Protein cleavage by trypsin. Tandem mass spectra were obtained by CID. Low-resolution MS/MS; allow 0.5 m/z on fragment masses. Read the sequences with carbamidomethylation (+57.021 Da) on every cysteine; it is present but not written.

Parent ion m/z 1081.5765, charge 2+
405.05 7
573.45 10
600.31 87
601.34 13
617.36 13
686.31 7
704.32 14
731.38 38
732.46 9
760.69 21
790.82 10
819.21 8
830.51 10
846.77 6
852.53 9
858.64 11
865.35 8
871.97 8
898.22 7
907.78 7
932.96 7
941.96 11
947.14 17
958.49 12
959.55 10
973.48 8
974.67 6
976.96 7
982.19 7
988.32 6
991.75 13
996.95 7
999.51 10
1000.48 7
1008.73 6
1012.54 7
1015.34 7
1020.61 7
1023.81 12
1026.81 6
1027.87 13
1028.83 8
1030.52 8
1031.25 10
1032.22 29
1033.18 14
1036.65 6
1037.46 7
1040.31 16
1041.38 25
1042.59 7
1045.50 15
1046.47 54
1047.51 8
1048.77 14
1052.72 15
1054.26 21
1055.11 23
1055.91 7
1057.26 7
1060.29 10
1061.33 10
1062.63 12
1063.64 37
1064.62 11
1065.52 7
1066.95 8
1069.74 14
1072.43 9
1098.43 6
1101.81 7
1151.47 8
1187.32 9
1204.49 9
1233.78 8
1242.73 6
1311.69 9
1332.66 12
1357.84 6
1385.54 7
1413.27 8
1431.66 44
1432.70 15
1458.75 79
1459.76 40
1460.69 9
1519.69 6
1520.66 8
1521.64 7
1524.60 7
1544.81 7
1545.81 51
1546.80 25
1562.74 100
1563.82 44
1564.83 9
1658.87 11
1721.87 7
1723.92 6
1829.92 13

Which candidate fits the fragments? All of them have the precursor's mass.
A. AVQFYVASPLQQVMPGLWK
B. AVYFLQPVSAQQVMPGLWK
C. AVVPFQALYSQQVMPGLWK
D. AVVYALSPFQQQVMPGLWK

D (AVVYALSPFQQQVMPGLWK). Matched b and y fragment ions: 13 for A, 12 for B, 15 for C and 18 for D.

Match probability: 0.99
Marked peaks: y(5)+ 600.31 | y(5)+ 13C 601.34 | b(6)+ 617.36 | b(7)-H2O+ 686.31 | b(7)+ 704.32 | y(6)+ 731.38 | y(6)+ 13C 732.46 | y(7)+ 830.51 | y(15)++ 865.35 | y(16)++ 947.14 | y(8)+ 958.49 | y(18)++ 1046.47 | precursor-H2O++ 1072.43 | b(11)+ 1204.49 | b(12)+ 1332.66 | b(13)+ 1431.66 | b(13)+ 13C 1432.70 | y(12)+ 1458.75 | y(12)+ 13C 1459.76 | b(14)-H2O+ 1544.81 | y(13)+ 1545.81 | y(13)+ 13C 1546.80 | b(14)+ 1562.74 | b(14)+ 13C 1563.82 | y(14)+ 1658.87 | b(17)+ 1829.92